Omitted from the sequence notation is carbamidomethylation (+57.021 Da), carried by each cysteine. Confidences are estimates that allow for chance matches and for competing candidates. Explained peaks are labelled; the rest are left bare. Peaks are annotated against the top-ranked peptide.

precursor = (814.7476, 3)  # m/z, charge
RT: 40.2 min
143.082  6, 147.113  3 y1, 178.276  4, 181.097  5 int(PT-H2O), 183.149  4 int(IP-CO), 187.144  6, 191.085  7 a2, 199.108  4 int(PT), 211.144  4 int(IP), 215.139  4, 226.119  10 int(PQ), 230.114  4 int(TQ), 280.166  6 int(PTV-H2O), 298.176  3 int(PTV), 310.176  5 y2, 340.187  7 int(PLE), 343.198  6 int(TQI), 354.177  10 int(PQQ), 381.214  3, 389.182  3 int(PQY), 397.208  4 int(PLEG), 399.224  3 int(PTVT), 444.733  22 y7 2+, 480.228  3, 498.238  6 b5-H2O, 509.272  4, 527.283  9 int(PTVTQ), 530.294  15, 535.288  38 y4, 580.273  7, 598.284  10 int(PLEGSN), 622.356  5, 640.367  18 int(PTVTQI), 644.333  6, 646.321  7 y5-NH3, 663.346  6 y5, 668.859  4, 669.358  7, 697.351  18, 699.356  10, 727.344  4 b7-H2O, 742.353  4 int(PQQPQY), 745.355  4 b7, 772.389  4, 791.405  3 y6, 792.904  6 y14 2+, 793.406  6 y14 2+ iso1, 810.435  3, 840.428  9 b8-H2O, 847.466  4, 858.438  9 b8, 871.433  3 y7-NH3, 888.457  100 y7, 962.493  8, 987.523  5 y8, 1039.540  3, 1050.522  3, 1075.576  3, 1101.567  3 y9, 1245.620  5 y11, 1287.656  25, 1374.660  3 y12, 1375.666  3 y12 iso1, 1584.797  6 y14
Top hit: SMPTVTQIPLEGSNVPQQPQYK (99%)
Molecular formula: C107H172N28O35S
Explained intensity: 71%
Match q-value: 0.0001
Precursor neutral mass: 2441.221 Da

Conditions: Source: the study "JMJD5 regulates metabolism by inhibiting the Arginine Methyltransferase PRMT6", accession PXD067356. The study's record names Homo sapiens and Mus musculus. Cleaved with trypsin. Precursors were fragmented using HCD; instrument: Orbitrap Fusion Lumos.